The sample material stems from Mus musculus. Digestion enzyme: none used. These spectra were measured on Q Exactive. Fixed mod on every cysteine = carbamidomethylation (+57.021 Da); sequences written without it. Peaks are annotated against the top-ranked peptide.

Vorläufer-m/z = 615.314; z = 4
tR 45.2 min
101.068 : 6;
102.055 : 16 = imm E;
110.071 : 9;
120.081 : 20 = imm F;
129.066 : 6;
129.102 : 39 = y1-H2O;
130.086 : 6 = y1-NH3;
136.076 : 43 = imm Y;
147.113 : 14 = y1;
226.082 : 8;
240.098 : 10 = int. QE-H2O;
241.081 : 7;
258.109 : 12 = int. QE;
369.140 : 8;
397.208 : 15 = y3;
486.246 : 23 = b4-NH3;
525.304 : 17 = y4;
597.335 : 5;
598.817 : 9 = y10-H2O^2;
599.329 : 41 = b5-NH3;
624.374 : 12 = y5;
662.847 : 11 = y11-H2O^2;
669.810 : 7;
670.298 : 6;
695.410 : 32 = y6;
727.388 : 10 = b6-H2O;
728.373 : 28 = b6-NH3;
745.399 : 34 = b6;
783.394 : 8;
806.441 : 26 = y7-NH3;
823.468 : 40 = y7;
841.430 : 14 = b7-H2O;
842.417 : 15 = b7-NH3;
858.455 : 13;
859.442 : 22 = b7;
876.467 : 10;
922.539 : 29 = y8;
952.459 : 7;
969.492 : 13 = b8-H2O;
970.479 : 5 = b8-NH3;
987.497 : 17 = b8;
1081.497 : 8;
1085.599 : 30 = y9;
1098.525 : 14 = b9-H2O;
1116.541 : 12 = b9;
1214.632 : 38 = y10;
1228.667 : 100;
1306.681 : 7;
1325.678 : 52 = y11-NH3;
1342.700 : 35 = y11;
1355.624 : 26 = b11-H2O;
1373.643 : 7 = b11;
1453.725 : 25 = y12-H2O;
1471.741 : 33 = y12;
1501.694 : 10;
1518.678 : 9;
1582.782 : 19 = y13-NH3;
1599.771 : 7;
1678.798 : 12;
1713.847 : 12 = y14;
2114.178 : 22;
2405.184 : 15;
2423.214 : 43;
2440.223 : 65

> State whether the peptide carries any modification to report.
No.

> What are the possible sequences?
#1 QARFLENQEQEYVQAVKSYK [0.99]